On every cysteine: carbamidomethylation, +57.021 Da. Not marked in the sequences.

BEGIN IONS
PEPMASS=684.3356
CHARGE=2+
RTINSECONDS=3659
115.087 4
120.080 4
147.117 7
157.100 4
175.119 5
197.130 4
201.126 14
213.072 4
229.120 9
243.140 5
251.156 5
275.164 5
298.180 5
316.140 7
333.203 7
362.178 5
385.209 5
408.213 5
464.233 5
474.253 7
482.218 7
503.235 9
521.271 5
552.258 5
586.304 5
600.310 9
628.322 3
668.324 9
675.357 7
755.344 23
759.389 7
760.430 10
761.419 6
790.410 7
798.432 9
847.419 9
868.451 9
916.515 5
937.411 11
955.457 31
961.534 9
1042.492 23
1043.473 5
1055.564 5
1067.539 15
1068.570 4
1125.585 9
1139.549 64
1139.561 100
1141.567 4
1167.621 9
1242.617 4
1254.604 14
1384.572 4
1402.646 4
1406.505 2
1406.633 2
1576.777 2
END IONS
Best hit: IDPSSLSFGMWK
Confidence: 0.99
Calculated mass: 1366.6591 Da | Mass error: -1.8 ppm | Matched intensity: 46% | Neutral mass: 1366.657 Da | Stretches of unproven order: M10-K12
Fragment annotation: 1139.561 y10, 955.457 y8, 1042.492 y9, 755.344 y6, 1254.604 y11, 201.126 a2, 847.419 b8, 868.451 y7, 229.120 b2, 668.324 y5, 482.218 b5-H2O, 298.180 a3, 385.209 int(PSSL), 464.233 y3, 120.080 Imm-F

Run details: The proteins were cleaved with trypsin.